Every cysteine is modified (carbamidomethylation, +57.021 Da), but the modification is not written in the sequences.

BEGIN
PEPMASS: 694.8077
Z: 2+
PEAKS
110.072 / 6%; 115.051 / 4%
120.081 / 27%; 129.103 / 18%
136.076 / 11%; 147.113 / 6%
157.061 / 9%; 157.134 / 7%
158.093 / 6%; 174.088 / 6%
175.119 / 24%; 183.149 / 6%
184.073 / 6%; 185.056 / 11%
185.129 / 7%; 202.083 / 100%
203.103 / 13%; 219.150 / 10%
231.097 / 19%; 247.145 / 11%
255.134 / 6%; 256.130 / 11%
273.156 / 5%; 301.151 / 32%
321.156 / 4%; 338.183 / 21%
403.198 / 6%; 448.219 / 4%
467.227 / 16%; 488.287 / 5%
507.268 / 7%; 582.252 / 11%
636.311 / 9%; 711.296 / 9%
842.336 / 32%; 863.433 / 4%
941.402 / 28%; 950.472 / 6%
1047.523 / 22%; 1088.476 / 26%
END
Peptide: SNVFVMEDEYR (prob. 0.99)
Molecular formula: C60H89N15O21S
Calculated monoisotopic mass: 1387.6078 Da
Precursor mass error: -5.0 ppm
Protein: Bud site selection protein 7 (NCU04511, Q7RY52)
Residues: 425-435
Fragment assignments:
immonium F	120.081
immonium Y	136.076
y1-NH3	158.093
a2	174.088
y1	175.119
b2-H2O	184.073
b2-NH3	185.056
b2	202.083
internal VF-CO	219.150
internal VF	247.145
a3	273.156
b3	301.151
y2-NH3	321.156
y2	338.183
b4	448.219
y3	467.227
y4	582.252
y5	711.296
y6	842.336
y7	941.402
y8	1088.476

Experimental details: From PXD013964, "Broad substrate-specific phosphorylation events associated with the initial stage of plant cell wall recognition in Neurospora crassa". The sample is from Neurospora crassa. Experimental condition: strain: FGSC 2489; genotype: wild type; medium: Vogel's salts, pre-grown on 2% sucrose; treatment: D-xylose; dose: 2 mM; time: 2 minute. Proteins were cut into peptides with trypsin. Instrument for these spectra: Q Exactive.